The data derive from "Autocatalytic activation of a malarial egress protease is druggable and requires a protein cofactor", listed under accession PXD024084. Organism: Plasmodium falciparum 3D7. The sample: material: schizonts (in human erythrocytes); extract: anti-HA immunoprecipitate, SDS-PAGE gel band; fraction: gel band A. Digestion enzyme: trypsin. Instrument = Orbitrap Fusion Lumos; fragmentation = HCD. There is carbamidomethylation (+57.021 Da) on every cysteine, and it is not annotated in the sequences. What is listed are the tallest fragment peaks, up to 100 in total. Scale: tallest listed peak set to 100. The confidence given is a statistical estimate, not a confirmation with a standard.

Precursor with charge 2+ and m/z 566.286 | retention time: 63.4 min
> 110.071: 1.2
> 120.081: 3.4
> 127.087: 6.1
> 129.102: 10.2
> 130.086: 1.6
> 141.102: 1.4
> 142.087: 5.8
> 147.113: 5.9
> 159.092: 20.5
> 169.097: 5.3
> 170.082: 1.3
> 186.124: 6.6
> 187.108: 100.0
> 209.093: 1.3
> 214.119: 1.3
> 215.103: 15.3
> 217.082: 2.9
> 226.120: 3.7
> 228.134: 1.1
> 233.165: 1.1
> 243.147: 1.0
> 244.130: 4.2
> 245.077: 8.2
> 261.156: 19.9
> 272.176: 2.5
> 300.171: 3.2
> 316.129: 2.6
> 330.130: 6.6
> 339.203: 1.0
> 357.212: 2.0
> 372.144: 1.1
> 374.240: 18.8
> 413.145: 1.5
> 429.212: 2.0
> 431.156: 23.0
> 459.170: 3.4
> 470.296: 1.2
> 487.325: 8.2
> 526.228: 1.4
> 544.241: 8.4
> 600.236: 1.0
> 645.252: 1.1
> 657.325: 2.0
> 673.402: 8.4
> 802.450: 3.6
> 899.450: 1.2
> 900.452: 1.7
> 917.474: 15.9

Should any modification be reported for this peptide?
Yes, the following: deamidation on N1.

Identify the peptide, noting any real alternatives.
{"N(deam)VDEWILNK": "near certain, 98%"}

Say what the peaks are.
147.113: y1+, 261.156: y2+, 374.240: y3+, 487.325: y4+, 673.402: y5+, 802.450: y6+, 917.474: y7+, 215.103: b2+, 330.130: b3+, 459.170: b4+, 645.252: b5+, 129.102: y1-H2O+, 130.086: y1-NH3+, 243.147: y2-H2O+, 244.130: y2-NH3+, 357.212: y3-NH3+, 470.296: y4-NH3+, 900.452: y7-NH3+, 187.108: a2+, 217.082: internal DE-CO, 228.134: internal LN, 245.077: internal DE, 272.176: internal WI-CO, 300.171: internal WI, 316.129: internal EW, 413.145: internal DEW-H2O, 429.212: internal EWI, 431.156: internal DEW, 544.241: internal DEWI, 159.092: immonium W

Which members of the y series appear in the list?
y1, y2, y3, y4, y5, y6 and y7.

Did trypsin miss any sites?
Missed sites: 0.

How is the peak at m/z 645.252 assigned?
That's b5+ at m/z 645.252, in other words the first 5 residues (NVDEW), charge 1+.

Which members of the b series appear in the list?
b2, b3, b4 and b5.